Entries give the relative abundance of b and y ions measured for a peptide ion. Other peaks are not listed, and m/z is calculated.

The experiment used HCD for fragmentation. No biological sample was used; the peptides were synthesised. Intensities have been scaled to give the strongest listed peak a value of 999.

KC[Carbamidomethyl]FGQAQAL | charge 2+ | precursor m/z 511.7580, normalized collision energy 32
[
132.102 <820> [y1]
203.139 <703> [y2]
247.115 <14> [b4^2]
289.133 <139> [b2]
311.144 <264> [b5^2]
331.198 <45> [y3]
346.663 <345> [b6^2]
410.692 <36> [b7^2]
436.201 <127> [b3]
446.211 <76> [b8^2]
493.223 <88> [b4]
621.281 <999> [b5]
692.318 <699> [b6]
820.377 <609> [b7]
891.414 <243> [b8]
]

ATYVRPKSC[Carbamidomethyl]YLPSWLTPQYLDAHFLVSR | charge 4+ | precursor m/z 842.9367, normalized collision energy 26
[
173.092 <102> [b2]
175.119 <35> [y1]
262.151 <69> [y2]
336.155 <54> [b3]
361.219 <43> [y3]
379.719 <63> [y6^2]
415.238 <98> [y7^2]
435.224 <41> [b4]
474.303 <88> [y4]
591.325 <310> [b5]
610.825 <53> [y10^2]
613.803 <84> [b10^2]
621.372 <127> [y5]
670.345 <413> [b11^2]
674.854 <39> [y11^2]
677.355 <473> [y17^3]
715.049 <49> [y18^3]
718.871 <58> [b12^2]
723.380 <717> [y12^2]
758.431 <137> [y6]
762.387 <113> [b13^2]
773.904 <437> [y13^2]
816.473 <67> [b7]
829.468 <127> [y7]
830.446 <225> [y14^2]
847.426 <39> [b21^3]
855.427 <126> [b14^2]
911.969 <127> [b15^2]
923.486 <150> [y15^2]
944.495 <208> [y8]
962.493 <251> [b16^2]
965.814 <47> [b24^3]
967.002 <113> [y16^2]
1015.528 <999> [y17^2]
1057.579 <153> [y9]
1063.535 <34> [b9]
1072.070 <43> [y18^2]
1075.049 <38> [b18^2]
1156.580 <41> [b19^2]
1220.642 <104> [y10]
1226.599 <49> [b10]
1270.636 <32> [b21^2]
1339.683 <369> [b11]
1445.754 <404> [y12]
1546.801 <48> [y13]
]

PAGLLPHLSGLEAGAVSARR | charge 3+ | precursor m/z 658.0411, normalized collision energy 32
[
169.097 <49> [b2]
175.119 <47> [y1]
226.119 <175> [b3]
339.203 <212> [b4]
394.230 <20> [y8^2]
452.287 <85> [b5]
543.804 <11> [y11^2]
587.320 <61> [y12^2]
643.862 <63> [y13^2]
712.392 <62> [y14^2]
760.918 <999> [y15^2]
787.453 <11> [y8]
817.460 <205> [y16^2]
874.002 <21> [y17^2]
902.513 <141> [y18^2]
938.032 <101> [y19^2]
943.536 <9> [b10]
]

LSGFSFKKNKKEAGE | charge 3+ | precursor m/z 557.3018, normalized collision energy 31
[
148.060 <40> [y1]
201.123 <122> [b2]
205.082 <16> [y2]
258.145 <8> [b3]
276.119 <7> [y3]
388.201 <8> [y7^2]
405.162 <10> [y4]
405.213 <3> [b4]
452.248 <12> [y8^2]
505.277 <2> [b9^2]
516.296 <20> [y9^2]
533.257 <25> [y5]
569.324 <6> [b10^2]
589.830 <38> [y10^2]
633.346 <171> [y11^2]
661.352 <13> [y6]
697.893 <10> [b12^2]
706.880 <73> [y12^2]
733.412 <10> [b13^2]
735.391 <665> [y13^2]
775.394 <44> [y7]
778.907 <999> [y14^2]
903.489 <29> [y8]
1031.584 <11> [y9]
1178.653 <3> [y10]
]

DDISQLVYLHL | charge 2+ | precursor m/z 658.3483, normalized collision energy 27
[
132.102 <12> [y1]
231.061 <362> [b2]
269.161 <672> [y2]
322.692 <5> [y5^2]
344.145 <436> [b3]
382.245 <247> [y3]
431.177 <242> [b4]
443.263 <41> [y7^2]
486.779 <38> [y8^2]
543.321 <44> [y9^2]
545.308 <886> [y4]
559.236 <132> [b5]
644.377 <622> [y5]
672.320 <225> [b6]
757.461 <556> [y6]
771.388 <68> [b7]
885.519 <263> [y7]
934.452 <15> [b8]
972.551 <999> [y8]
1047.536 <7> [b9]
1085.635 <64> [y9]
]

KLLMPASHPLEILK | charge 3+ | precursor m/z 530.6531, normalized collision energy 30
[
147.113 <225> [y1]
242.186 <82> [b2]
260.197 <73> [y2]
355.270 <43> [b3]
356.734 <204> [y6^2]
373.281 <43> [y3]
425.263 <72> [y7^2]
439.749 <77> [b8^2]
468.779 <54> [y8^2]
486.311 <102> [b4]
502.324 <36> [y4]
504.298 <26> [y9^2]
544.818 <39> [b10^2]
552.824 <999> [y10^2]
609.339 <293> [b11^2]
615.408 <45> [y5]
618.344 <311> [y11^2]
654.401 <22> [b6]
665.881 <155> [b12^2]
674.886 <173> [y12^2]
712.460 <526> [y6]
722.423 <27> [b13^2]
731.429 <154> [y13^2]
741.433 <146> [b7]
849.519 <47> [y7]
878.492 <62> [b8]
936.551 <65> [y8]
1007.588 <39> [y9]
1104.641 <263> [y10]
1235.682 <30> [y11]
]